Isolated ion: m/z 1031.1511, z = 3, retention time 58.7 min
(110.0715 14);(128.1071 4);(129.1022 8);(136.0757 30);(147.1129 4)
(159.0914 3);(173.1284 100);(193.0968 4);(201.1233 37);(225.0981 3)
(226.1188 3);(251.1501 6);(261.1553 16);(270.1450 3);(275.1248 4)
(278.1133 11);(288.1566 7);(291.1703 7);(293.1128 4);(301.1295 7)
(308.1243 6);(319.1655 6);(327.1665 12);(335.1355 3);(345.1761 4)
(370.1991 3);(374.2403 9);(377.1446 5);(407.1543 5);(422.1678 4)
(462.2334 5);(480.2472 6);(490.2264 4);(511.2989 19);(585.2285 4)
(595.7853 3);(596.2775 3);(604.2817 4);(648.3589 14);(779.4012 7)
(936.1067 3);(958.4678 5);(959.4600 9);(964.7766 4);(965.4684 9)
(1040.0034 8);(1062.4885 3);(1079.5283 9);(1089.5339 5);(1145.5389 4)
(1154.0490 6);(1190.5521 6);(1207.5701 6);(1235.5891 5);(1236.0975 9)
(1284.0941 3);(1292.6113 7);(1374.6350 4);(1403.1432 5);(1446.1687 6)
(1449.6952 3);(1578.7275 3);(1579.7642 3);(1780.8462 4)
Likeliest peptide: SLSGYNYEVYHSLEEIQNWMHHLNK
Match probability: 99%
Molecular formula: C139H199N37O42S
Source protein: Carboxypeptidase A6 (CPA6, Q8N4T0)
Protein positions: 130-154
Species: Homo sapiens
Order taken from the database: S1-L2, H11-L13, E15-I16
Identified fragments: 110.0715 is immonium H, 129.1022 is y1-H2O, 136.0757 is immonium Y, 147.1129 is y1, 159.0914 is immonium W, 173.1284 is a2, 201.1233 is b2, 225.0981 is internal HS, 251.1501 is internal HL, 261.1553 is y2, 270.1450 is b3-H2O, 275.1248 is internal HH, 278.1133 is internal YN, 288.1566 is b3, 293.1128 is internal YE, 301.1295 is internal YH, 308.1243 is internal SGY, 327.1665 is b4-H2O, 335.1355 is internal GYN, 345.1761 is b4, 374.2403 is y3, 407.1543 is internal NYE, 422.1678 is internal SGYN, 490.2264 is b5-H2O, 511.2989 is y4, 595.7853 is y9-NH3++, 604.2817 is y9++, 648.3589 is y5, 779.4012 is y6, 958.4678 is y15++, 965.4684 is y7, 1040.0034 is y16++, 1062.4885 is y8-NH3, 1079.5283 is y8, 1089.5339 is y17++, 1145.5389 is y18-NH3++, 1154.0490 is y18++, 1190.5521 is y9-NH3, 1207.5701 is y9, 1235.5891 is y19++, 1236.0975 is y19++ isotope, 1284.0941 is y20-NH3++, 1292.6113 is y20++, 1446.1687 is y23++, 1449.6952 is y11, 1578.7275 is y12

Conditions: Organism: Homo sapiens. The digestion used trypsin. Frag. method: HCD.